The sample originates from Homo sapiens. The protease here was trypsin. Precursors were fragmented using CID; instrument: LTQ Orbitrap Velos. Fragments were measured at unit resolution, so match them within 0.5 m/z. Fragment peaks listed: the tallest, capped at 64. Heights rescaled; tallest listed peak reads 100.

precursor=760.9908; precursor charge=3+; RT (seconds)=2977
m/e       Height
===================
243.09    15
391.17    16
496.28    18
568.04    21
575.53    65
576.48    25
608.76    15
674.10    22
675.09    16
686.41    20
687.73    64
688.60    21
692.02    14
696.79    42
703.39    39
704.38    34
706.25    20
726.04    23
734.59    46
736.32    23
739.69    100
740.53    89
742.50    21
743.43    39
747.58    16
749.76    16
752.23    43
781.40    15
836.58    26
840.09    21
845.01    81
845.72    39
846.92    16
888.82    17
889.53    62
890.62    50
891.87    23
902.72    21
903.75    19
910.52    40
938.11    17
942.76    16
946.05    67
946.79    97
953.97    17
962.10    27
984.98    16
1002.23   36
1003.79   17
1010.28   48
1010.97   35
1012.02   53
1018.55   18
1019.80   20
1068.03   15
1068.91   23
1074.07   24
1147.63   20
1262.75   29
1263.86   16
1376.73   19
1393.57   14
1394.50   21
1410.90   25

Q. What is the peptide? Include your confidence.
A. M(+15.99)NESDAHAFDEEWQSEVLK
How sure: high

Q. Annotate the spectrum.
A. y5 at 575.53; y6 at 703.39; y7 at 889.53; y8 at 1018.55; y9 at 1147.63; y10 at 1262.75; y14 2+ at 845.01; y15 2+ at 902.72; y16 2+ at 946.05; y17 2+ at 1010.28; y17 3+ at 674.10; b3 at 391.17; b10 2+ at 568.04; b12 2+ at 696.79; b16 2+ at 962.10; y6-NH3 at 686.41; y5 13C at 576.48; y10 13C at 1263.86

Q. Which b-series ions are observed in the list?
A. b3, b10, b12 and b16.

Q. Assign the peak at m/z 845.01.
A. m/z 845.01 = y14 2+; the last 14 residues (AHAFDEEWQSEVLK), charge 2+.

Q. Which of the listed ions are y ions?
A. y5, y6, y7, y8, y9, y10, y14, y15, y16 and y17.

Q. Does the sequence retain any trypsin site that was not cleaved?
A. The peptide contains none.